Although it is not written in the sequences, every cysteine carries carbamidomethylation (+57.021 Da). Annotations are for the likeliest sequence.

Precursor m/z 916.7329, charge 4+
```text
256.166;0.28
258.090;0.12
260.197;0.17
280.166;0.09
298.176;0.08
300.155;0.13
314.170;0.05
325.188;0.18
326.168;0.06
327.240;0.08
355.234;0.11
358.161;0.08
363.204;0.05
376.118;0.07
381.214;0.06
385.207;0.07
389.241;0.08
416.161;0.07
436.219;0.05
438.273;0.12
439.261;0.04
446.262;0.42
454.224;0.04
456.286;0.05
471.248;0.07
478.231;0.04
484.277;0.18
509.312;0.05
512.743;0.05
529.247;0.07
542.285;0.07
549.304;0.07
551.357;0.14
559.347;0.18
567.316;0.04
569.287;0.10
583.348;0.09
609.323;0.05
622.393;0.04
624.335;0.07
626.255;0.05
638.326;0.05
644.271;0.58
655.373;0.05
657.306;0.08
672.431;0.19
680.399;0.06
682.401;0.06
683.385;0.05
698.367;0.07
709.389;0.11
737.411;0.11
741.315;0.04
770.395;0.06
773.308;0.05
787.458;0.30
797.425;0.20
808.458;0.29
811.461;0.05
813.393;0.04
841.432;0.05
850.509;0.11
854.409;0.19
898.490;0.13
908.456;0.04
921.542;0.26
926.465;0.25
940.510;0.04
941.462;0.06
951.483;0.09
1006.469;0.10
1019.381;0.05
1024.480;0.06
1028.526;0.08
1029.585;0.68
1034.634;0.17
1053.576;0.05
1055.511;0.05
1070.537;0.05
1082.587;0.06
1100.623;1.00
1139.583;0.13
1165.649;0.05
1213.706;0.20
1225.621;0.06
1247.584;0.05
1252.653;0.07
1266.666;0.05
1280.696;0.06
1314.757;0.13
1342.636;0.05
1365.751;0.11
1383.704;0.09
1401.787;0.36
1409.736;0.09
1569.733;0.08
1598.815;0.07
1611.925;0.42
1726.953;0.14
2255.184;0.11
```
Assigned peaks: 260.197 (y2); 389.241 (y3); 446.262 (y4); 559.347 (y5); 672.431 (y6); 787.458 (y7); 1029.585 (y9); 1100.623 (y10); 1213.706 (y11); 1314.757 (y12); 1401.787 (y13); 1611.925 (y15); 1726.953 (y16); 2255.184 (y21); 256.166 (b3); 355.234 (b4); 484.277 (b5); 709.389 (b7); 808.458 (b8); 921.542 (b9); 1034.634 (b10); 1280.696 (b12); 1409.736 (b13); 898.490 (y8-H2O); 327.240 (a4); 456.286 (a5); 258.090 (PC internal); 280.166 (PIS-H2O internal); 298.176 (PIS internal); 300.155 (AVE internal); 314.170 (AIE internal); 325.188 (PQV internal); 358.161 (IED internal); 376.118 (MDE internal); 416.161 (PCSA internal); 438.273 (PQVL internal); 471.248 (IEDL internal); 529.247 (PCSAL internal); 551.357 (PQVLL internal); 583.348 (PISTLA internal); 644.271 (PCSALD internal); 682.401 (PQVLLM internal)
Ranking:
1. AIAVEPQVLLMDEPCSALDPISTLAIEDLIGELK | 99%
Monoisotopic mass: 3662.9039 Da
Precursor error: -0.4 ppm
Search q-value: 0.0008
Source protein: Phosphate import ATP-binding protein PstB (pstB, A0ABY3Z2T0)
Location: 162-195
Observed mass: 3662.902 Da
Order not fixed by the main ion series: A1-A3, P6-Q7, M11-D12, P14-L18, P20-I21, I26-E27, L33-K34

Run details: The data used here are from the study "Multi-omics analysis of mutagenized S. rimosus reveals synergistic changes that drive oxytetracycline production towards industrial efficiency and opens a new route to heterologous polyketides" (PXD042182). This one is from Streptomyces rimosus subsp. rimosus. Conditions of this sample: material: cells. For digestion, trypsin was used. The peptides were measured on Q Exactive HF. Fragment m/z values are singly charged equivalents where a charge could be assigned, and as recorded otherwise.